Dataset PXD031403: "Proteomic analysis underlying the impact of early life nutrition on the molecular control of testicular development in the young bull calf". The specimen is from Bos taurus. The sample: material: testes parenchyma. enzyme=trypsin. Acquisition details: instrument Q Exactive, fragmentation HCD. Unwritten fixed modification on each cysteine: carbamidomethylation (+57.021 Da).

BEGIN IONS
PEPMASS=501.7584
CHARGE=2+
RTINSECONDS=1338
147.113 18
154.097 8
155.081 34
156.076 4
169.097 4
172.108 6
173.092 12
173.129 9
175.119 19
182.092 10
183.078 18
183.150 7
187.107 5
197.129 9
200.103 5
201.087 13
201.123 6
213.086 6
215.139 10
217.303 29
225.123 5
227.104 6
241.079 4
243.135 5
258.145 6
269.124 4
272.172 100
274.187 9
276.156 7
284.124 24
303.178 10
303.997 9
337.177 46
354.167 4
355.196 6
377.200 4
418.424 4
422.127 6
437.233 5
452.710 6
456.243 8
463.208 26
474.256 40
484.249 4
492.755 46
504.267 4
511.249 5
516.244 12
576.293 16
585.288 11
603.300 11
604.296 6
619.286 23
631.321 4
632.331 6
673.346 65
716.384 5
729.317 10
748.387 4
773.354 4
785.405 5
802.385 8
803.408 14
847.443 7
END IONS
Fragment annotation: y1 147.113, y2 276.156, y3 377.200, y4 474.256, y5 603.300, y6 716.384, y7 803.408, b2 200.103, y2-18 258.145, y4-18 456.243, y5-18 585.288, y7-18 785.405, b2-18 182.092, b2-17 183.078, b3-18 269.124, b5-18 511.249, a2 172.108, precursor-18(2+) 492.755
Assignment: QASLEPTEK [very strong]
Calculated mass: 1001.5029 Da | Bond coverage: 7 of 8 | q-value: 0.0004 | Protein match: Golgin B1 (GOLGB1, A0AAA9SMB5) | Neutral mass: 1001.502 Da | Order not shown by the fragments: Q1-A2
Likely interfering peptide: EAEPLCQR/2 at m/z 501.74, with y1 175.119, b2 201.087, y2 303.178, y3 463.208, y4 576.293, y5 673.346, y6 802.385